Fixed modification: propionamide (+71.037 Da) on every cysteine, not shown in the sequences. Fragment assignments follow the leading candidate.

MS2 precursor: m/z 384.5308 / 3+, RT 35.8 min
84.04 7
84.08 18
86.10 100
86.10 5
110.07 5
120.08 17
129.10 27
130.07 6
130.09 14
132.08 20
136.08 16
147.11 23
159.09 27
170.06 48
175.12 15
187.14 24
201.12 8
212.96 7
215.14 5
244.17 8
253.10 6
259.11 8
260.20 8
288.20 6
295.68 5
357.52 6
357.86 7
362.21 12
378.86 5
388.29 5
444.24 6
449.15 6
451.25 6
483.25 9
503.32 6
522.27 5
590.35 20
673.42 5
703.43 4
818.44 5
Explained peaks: 84.08 Imm-K-NH3, 86.10 Imm-L/I, 129.10 y1-H2O, 130.09 y1-NH3, 147.11 y1, 159.09 Imm-W, 201.12 internal IS, 260.20 y2, 295.68 y5^2, 378.86 parent-NH3^3, 388.29 y3, 444.24 internal ISDK, 449.15 b3, 451.25 y8-CH4SO^2, 483.25 y8^2, 503.32 y4, 590.35 y5, 703.43 y6
Peptide call: WM[+15.9949]DISDKLK, probability 99%
Modifications: oxidation on M2
Monoisotopic mass: 1150.5692 Da
Mass error: +1.1 ppm
Bonds covered: 7 of 8
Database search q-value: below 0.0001
Organism: Bos taurus
Residues the ladder does not order: M2-D3

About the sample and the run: Organism(s): Bos taurus. The sample: strain: German Holstein; material: kidney cortex and medulla; medium: total mixed ration, 15% crude protein. Peptides were produced with trypsin as the protease. Measured on Q Exactive HF.